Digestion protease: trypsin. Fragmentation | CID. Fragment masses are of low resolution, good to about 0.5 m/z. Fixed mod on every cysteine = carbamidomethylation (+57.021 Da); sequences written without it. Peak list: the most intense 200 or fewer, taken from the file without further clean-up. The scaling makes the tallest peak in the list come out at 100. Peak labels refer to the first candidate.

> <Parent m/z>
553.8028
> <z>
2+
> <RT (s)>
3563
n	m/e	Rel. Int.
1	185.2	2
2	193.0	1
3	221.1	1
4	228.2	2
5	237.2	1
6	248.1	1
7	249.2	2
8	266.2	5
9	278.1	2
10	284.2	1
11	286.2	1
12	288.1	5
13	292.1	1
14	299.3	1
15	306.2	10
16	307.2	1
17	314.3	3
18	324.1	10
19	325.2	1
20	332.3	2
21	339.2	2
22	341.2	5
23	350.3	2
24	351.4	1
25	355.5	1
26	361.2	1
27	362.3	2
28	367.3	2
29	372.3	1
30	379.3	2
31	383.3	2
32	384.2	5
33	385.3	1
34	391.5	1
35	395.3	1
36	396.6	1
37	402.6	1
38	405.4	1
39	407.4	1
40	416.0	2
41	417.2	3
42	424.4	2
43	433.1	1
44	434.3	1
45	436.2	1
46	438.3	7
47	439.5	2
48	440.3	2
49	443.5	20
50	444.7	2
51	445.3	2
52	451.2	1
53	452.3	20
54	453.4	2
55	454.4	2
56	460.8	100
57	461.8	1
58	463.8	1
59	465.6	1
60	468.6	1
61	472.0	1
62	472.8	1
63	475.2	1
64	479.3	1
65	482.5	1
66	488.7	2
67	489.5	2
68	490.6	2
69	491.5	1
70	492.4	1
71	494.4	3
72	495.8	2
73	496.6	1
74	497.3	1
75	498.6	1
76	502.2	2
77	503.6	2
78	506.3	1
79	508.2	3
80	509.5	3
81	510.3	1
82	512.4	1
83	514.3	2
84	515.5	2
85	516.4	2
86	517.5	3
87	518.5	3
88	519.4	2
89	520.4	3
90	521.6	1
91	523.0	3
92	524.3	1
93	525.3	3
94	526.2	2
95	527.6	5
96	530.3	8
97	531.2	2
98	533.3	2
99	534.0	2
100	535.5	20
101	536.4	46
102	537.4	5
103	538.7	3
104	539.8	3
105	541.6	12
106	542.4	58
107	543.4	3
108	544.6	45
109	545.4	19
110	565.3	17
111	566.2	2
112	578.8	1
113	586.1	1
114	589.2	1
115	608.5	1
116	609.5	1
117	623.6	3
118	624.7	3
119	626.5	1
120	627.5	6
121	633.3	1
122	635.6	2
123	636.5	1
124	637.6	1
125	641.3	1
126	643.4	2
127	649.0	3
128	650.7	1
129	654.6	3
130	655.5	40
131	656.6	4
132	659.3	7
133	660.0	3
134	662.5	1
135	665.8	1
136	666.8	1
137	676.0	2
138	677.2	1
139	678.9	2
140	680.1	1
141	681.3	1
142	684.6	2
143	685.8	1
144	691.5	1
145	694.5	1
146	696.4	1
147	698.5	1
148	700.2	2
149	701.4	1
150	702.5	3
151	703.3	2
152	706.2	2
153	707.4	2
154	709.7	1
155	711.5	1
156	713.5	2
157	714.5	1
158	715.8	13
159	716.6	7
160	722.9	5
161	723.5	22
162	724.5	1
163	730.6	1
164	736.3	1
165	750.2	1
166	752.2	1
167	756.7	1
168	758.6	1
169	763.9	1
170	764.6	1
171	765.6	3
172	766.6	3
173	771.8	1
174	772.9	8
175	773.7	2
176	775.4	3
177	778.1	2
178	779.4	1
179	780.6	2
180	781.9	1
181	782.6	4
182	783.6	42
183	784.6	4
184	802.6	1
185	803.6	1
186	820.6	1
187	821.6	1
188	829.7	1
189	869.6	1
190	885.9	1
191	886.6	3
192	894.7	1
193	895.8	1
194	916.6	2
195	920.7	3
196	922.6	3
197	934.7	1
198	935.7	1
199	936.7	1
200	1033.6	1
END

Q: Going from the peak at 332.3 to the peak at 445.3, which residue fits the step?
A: Delta = 113.0; match: leucine or isoleucine (L/I) (residue mass 113.1).

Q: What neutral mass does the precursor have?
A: From (m/z − 1.00728) × 2 we get 1105.591 Da.

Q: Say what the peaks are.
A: 185.2 = y1 | 332.3 = y2 | 445.3 = y3 | 542.4 = y4 | 655.5 = y5 | 783.6 = y6 | 920.7 = y7 | 460.8 = y7²⁺ | 324.1 = b3 | 452.3 = b4 | 565.3 = b5 | 775.4 = b7 | 922.6 = b8 | 314.3 = y2-H2O | 765.6 = y6-H2O | 766.6 = y6-NH3 | 306.2 = b3-H2O | 544.6 = prec-H2O²⁺ | 453.4 = b4 iso1 | 543.4 = y4 iso1 | 566.2 = b5 iso1 | 656.6 = y5 iso1 | 784.6 = y6 iso1

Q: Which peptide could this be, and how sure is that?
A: GEHQLPLFR[+10.0083]
How sure: 0.99
Alternative assignments: none close

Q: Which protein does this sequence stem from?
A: Glutathione peroxidase homolog BsaA (bsaA, P64290), residues 100 to 108.

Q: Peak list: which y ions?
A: y1, y2, y3, y4, y5, y6 and y7.

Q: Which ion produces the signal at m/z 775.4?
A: m/z 775.4: b7, the first 7 residues (GEHQLPL), charge 1+.

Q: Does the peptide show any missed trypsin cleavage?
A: No missed sites.